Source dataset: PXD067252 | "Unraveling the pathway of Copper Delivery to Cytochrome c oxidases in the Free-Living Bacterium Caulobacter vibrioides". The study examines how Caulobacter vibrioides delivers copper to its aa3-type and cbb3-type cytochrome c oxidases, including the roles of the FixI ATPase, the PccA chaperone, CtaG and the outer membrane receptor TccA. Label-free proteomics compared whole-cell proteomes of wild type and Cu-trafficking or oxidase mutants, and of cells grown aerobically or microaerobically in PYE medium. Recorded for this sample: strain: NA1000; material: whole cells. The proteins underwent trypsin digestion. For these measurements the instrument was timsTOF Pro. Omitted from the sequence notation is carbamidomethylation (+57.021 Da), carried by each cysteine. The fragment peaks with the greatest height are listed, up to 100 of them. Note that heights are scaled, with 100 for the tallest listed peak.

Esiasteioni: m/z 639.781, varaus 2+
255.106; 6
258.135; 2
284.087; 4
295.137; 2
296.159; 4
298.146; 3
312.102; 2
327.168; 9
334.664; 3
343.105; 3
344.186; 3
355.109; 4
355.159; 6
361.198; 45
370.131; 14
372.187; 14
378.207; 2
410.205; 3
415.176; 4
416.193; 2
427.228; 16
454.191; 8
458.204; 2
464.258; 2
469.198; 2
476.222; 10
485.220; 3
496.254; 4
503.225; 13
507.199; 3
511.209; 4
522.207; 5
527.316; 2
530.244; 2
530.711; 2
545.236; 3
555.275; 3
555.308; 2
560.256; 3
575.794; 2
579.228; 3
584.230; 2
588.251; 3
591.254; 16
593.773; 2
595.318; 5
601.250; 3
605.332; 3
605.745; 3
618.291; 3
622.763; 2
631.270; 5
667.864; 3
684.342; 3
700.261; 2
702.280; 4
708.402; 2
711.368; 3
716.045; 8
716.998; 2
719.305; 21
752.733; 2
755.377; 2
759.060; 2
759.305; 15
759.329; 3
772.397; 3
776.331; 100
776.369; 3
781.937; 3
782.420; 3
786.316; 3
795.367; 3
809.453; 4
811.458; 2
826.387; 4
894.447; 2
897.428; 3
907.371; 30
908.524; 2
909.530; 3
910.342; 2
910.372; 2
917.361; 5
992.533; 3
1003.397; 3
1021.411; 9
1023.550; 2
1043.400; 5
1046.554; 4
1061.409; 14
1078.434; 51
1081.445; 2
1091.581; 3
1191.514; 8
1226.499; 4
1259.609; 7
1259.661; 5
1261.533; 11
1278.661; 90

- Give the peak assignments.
  * 361.20 = y2 +WR
* 476.22 = y3 +D
* 591.25 = y4 +D
* 719.31 = y5 +Q
* 776.33 = y6 +G
* 907.37 = y7 +M
* 454.19 = y7^2
* 1021.41 = y8 +N
* 511.21 = y8^2
* 1078.43 = y9 +G
* 1191.51 = y10 +L
* 372.19 = b4
* 503.23 = b5 +M
* 560.26 = b6 +G
* 702.28 = y5-17
* 759.31 = y6-17
* 1003.40 = y8-18
* 1061.41 = y9-17
* 530.71 = y9-18^2
* 355.16 = b4-17
* 485.22 = b5-18
* 786.32 = b8-17
* 631.27 = precursor-17^2
* 416.19 = int. LGNM

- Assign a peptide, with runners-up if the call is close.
  * SLGNMGQDDWR [confident, 99%]

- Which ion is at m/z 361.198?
  m/z 361.198: y2, the last 2 residues (WR), charge 1+.

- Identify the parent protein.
  Succinate dehydrogenase flavoprotein subunit (CCNA_03642, A0A0H3CCQ9), residues 59 to 69.

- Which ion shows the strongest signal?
  What appears at m/z 776.331 is y6, namely the last 6 residues (GQDDWR), charge 1+.

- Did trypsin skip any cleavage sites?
  Missed sites: 0.